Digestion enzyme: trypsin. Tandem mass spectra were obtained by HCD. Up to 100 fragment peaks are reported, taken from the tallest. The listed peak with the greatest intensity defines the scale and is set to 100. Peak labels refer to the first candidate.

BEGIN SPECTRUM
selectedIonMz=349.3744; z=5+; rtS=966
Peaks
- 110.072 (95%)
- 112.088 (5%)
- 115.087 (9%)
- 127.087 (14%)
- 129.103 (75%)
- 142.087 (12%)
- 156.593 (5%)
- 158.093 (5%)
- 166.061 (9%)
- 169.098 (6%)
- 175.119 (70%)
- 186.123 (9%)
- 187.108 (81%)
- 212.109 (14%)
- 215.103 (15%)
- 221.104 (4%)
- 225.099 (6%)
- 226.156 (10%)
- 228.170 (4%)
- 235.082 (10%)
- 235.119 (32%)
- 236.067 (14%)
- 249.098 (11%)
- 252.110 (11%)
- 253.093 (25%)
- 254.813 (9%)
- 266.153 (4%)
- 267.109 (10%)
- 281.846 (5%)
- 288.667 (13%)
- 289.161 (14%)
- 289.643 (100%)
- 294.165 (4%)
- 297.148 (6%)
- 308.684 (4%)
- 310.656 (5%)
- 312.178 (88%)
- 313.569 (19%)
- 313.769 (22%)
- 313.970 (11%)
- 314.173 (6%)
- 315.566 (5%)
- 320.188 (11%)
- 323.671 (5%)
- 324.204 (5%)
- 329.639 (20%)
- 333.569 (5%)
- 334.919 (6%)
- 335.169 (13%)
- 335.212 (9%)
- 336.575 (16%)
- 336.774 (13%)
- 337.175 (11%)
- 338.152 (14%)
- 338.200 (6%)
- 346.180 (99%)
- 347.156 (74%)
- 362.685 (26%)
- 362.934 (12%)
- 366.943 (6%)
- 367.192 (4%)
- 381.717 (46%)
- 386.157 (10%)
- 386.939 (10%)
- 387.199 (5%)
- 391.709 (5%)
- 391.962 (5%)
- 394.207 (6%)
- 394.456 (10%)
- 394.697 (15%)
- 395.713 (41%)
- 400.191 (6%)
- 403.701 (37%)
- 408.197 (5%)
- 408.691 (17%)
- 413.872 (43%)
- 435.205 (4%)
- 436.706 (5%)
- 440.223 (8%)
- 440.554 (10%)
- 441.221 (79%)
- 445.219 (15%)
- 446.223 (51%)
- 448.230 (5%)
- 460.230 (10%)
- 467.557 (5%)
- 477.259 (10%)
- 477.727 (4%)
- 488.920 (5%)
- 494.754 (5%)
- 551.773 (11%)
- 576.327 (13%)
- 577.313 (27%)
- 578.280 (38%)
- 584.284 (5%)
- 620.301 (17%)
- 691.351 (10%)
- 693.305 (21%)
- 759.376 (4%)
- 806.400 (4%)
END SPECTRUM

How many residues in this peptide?
14 residues long.

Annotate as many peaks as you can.
110.072 = imm. H | 112.088 = imm. R-NH3 | 156.593 = y2++ | 158.093 = y1-NH3 | 175.119 = y1 | 187.108 = a2 | 212.109 = y3-H2O++ | 215.103 = b2 | 225.099 = internal DH-CO | 226.156 = internal KP | 228.170 = internal VK | 235.119 = internal PH | 249.098 = internal HE-H2O | 252.110 = internal HN | 253.093 = internal DH | 267.109 = internal HE | 289.161 = b5++ | 289.643 = y4++ | 312.178 = y2 | 336.575 = precursor-CH4SO^5 | 336.774 = precursor-CH4SO^5 isotope | 337.175 = b6-H2O++ | 338.152 = y5-H2O++ | 346.180 = b6++ | 347.156 = y5++ | 387.199 = b7-NH3++ | 394.697 = y6-H2O++ | 395.713 = b7++ | 403.701 = y6++ | 435.205 = y10+++ | 441.221 = y3 | 448.230 = internal PHNV | 460.230 = b8-H2O++ | 467.557 = y11+++ | 477.259 = internal KPHN | 577.313 = b5 | 578.280 = y4 | 691.351 = b6 | 693.305 = y5 | 806.400 = y6

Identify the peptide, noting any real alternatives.
DVKPHNVM[Oxidation]IDHEHR
Reliability: very strong, 99%

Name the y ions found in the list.
y1, y2, y3, y4, y5, y6, y10 and y11.